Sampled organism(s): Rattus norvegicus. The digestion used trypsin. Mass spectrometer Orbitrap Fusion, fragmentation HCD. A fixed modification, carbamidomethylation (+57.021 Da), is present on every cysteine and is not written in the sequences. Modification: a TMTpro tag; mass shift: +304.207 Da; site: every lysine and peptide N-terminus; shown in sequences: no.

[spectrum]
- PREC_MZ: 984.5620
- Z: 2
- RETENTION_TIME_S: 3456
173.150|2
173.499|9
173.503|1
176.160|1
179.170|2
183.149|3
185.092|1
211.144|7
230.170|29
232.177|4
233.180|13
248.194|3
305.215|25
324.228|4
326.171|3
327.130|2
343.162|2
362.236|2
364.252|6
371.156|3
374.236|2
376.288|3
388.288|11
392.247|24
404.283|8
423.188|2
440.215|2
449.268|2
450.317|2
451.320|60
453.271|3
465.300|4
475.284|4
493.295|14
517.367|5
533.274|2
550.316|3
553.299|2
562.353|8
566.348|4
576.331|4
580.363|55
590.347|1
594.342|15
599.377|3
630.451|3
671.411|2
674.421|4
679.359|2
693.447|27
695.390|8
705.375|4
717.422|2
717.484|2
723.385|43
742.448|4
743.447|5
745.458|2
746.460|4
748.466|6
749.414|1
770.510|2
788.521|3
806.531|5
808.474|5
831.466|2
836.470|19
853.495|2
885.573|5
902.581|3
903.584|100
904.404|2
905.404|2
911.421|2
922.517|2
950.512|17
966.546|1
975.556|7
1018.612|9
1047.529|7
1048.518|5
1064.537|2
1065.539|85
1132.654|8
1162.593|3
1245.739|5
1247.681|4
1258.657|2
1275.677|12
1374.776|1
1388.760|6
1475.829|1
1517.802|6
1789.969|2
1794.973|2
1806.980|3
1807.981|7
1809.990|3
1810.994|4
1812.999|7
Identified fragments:
451.320	y1 +K
580.363	y2 +E
693.447	y3 +I
806.531	y4 +L
903.584	y5 +P
1018.612	y6 +D
1132.654	y7 +N
1245.739	y8 +L
1374.776	y9 +E
1475.829	y10 +T
392.247	b1 +S
493.295	b2 +T
594.342	b3 +T
723.385	b4 +E
836.470	b5 +L
950.512	b6 +N
1065.539	b7 +D
1162.593	b8 +P
1275.677	b9 +L
1388.760	b10 +I
1517.802	b11 +E
562.353	y2-H2O
788.521	y4-H2O
885.573	y5-H2O
475.284	b2-H2O
576.331	b3-H2O
705.375	b4-H2O
1047.529	b7-H2O
1048.518	b7-NH3
1258.657	b9-NH3
364.252	a1
465.300	a2
566.348	a3
695.390	a4
808.474	a5
922.517	a6
1247.681	a9
975.556	prec-H2O++
183.149	int. PL-CO
211.144	int. PL
324.228	int. PLI
326.171	int. DPL
327.130	int. NDP
343.162	int. LND
440.215	int. LNDP
453.271	int. PLIE
305.215	cleaved tag
Assignment: STTELNDPLIEK
Assignment confidence: secure, 99%
Modifications: only the fixed ones
Elemental formula: C74[13C]14H148N16[15N]4O29
Precursor error: +1.1 ppm
Residues the ladder does not order: none